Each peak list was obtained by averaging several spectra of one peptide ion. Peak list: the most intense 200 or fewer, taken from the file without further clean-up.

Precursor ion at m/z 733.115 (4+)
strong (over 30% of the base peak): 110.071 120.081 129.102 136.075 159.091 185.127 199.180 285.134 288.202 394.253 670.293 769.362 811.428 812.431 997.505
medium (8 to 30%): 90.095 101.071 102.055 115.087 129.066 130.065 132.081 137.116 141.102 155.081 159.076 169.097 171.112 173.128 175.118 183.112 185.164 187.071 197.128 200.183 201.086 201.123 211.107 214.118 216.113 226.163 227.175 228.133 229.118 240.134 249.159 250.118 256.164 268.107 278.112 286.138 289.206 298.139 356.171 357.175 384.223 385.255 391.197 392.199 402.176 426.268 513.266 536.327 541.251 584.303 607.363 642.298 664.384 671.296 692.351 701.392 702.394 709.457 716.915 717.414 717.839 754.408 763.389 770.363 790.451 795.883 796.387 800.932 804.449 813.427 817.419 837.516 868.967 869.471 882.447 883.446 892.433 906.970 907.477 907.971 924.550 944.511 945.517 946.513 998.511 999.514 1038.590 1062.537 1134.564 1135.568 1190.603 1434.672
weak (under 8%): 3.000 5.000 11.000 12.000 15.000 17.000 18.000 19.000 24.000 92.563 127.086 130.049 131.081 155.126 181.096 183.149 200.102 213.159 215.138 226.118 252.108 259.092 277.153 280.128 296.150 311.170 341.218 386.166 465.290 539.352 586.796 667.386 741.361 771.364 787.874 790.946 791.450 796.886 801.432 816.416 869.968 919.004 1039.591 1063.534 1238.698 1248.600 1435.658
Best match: FHAGQEVLLTGWGVGENHWGGLAEQAR[Label:13C(6)15N(4)] - secure, 99%
Mods: a heavy SILAC label on R27
Formula: C125[13C]6H191N35[15N]4O38
Matched intensity: 41%
Organism: Escherichia coli
Residues the ladder does not order: F1-H2, G4-Q5, L9-W12, G13-V14, G15-E16, G21-L22
Fragment matches: 185.127 -> y(1), 256.164 -> y(2), 384.223 -> y(3), 513.266 -> y(4), 584.303 -> y(5), 754.408 -> y(7), 811.428 -> y(8), 997.505 -> y(9), 1134.564 -> y(10), 1248.600 -> y(11), 1434.672 -> y(13), 717.839 -> y(13)(2+), 795.883 -> y(15)(2+), 285.134 -> b(2), 356.171 -> b(3), 541.251 -> b(5), 670.293 -> b(6), 769.362 -> b(7), 882.447 -> b(8), 642.298 -> a(6), 741.361 -> a(7), 214.118 -> internal GVG, 228.133 -> internal GGL, 286.138 -> internal VGE, 357.175 -> internal QEV, 386.166 -> internal AGQE, 402.176 -> internal TGWG, 101.071 -> Q immonium, 102.055 -> E immonium, 110.071 -> H immonium, 120.081 -> F immonium, 159.091 -> W immonium, 671.296 -> b(6) isotope, 770.363 -> b(7) isotope, 771.364 -> b(7) 2nd isotope, 796.387 -> y(15)(2+) isotope, 796.886 -> y(15)(2+) 2nd isotope, 812.431 -> y(8) isotope, 813.427 -> y(8) 2nd isotope, 883.446 -> b(8) isotope, 998.511 -> y(9) isotope, 999.514 -> y(9) 2nd isotope, 1135.568 -> y(10) isotope, 1435.658 -> y(13) isotope

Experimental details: Source organism: Escherichia coli. How were the ions fragmented? By HCD.